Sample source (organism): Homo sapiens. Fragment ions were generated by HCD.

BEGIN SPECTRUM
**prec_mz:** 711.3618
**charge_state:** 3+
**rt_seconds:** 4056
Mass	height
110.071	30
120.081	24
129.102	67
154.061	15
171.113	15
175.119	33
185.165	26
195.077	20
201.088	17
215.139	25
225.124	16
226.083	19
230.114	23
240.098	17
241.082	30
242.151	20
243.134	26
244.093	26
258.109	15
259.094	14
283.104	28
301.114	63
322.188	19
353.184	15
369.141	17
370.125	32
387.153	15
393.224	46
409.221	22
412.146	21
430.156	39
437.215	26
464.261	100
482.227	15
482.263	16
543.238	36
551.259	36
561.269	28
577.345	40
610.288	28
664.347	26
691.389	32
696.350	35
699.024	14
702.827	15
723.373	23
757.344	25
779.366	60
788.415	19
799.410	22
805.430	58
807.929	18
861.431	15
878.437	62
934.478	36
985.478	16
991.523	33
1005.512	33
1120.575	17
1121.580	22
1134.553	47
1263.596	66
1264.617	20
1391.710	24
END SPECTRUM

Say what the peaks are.
175.119,y1 +R
322.188,y2 +F
393.224,y3 +A
464.261,y4 +A
577.345,y5 +L
691.389,y6 +N
805.430,y7 +N
934.478,y8 +E
1005.512,y9 +A
1134.553,y10 +E
1263.596,y11 +E
696.350,y12^2 +K
258.109,b2 +QE
387.153,b3 +E
240.098,b2-H2O
241.082,b2-NH3
369.141,b3-H2O
370.125,b3-NH3
482.227,b4-H2O
610.288,b5-H2O
723.373,b6-H2O
230.114,a2
201.088,int(EA)
215.139,int(EI-CO)
225.124,int(EI-H2O)
226.083,int(EN-H2O)
242.151,int(IQ)
243.134,int(EI)
244.093,int(EN)
259.094,int(EE)
120.081,imm(F)

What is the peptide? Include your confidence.
QEEIQLKEEAENNLAAFR - high, 99%

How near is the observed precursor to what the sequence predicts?
Error +4.2 ppm vs. calculated m/z 711.3588.

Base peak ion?
That peak, m/z 464.261, is y4: the last 4 residues (AAFR), charge 1+.

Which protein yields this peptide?
Desmin (DES, P17661), residues 195 to 212.